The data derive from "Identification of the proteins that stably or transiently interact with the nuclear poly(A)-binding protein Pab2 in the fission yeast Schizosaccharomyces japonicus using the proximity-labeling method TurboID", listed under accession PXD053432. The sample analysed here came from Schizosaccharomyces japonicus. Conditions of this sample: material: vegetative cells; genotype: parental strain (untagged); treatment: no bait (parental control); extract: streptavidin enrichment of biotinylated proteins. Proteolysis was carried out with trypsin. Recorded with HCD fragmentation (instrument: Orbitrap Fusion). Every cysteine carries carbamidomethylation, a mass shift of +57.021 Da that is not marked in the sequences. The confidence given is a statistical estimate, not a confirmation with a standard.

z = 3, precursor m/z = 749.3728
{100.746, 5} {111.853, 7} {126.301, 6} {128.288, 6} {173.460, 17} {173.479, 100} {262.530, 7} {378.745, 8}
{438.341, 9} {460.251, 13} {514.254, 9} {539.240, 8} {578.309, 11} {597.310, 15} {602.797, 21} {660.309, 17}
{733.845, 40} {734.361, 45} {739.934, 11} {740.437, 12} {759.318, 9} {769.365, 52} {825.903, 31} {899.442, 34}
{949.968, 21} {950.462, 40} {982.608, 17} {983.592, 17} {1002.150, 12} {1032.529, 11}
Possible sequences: {"FSLTFLAFDGDNALHHGVER": "99%"}
Share of listed intensity explained: 56%; Bond coverage: 11 of 19; Source protein: Lactoylglutathione lyase (glo1, B6K7L2); Protein's organism: Schizosaccharomyces japonicus; Order not fixed by the main ion series: F1-L3, G10-D11, N12-L14, G17-R20
Annotation: 460.251 y4+ | 597.310 y5+ | 602.797 y11++ | 660.309 y12++ | 733.845 y13++ | 734.361 y6+ | 769.365 y14++ | 825.903 y15++ | 899.442 y16++ | 949.968 y17++ | 950.462 y17++ isotope | 1032.529 y9+